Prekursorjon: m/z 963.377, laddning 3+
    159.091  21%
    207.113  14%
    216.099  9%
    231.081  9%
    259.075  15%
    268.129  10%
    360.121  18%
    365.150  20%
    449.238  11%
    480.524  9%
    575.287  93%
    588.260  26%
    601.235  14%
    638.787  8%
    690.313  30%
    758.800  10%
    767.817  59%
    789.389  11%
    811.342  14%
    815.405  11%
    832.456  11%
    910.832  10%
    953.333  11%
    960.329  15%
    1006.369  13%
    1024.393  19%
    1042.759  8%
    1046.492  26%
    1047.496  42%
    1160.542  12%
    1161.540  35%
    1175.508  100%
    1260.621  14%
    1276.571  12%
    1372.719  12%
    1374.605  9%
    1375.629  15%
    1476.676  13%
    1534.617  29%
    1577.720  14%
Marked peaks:
y3: 365.150
y5: 575.287
y6: 690.313
y7: 789.389
y10: 1175.508
y10(2+): 588.260
y11: 1276.571
y11(2+): 638.787
y13: 1534.617
y13(2+): 767.817
y14(2+): 811.342
b2: 216.099
b9: 953.333
y13-18(2+): 758.800
b10-18: 1006.369
PC[Carboxymethyl]-28 internal: 231.081
PC[Carboxymethyl] internal: 259.075
PC[Carboxymethyl]T internal: 360.121
PC[Carboxymethyl]QVD internal: 601.235
Imm-W: 159.091
Plausible peptides:
1) SQC[Carboxymethyl]C[Carboxymethyl]SSLGAAWGSPC[Carboxymethyl]TPC[Carboxymethyl]QVDPIC[Carboxymethyl]GK: 90%
Mods: carboxymethylation on C3, carboxymethylation on C4, carboxymethylation on C15, carboxymethylation on C18 and carboxymethylation on C24
Elemental formula: C116H178N30O46S5
Calculated mass: 2887.1115 Da
Matched intensity: 63%
Bond coverage: 10 of 25
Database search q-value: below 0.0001
Measured neutral mass: 2887.109 Da

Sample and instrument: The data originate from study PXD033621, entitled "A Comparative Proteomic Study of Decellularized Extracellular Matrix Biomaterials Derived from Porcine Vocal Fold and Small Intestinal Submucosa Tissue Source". Sample from Sus scrofa. Digestion of the proteins employed trypsin. The data come from Orbitrap Fusion.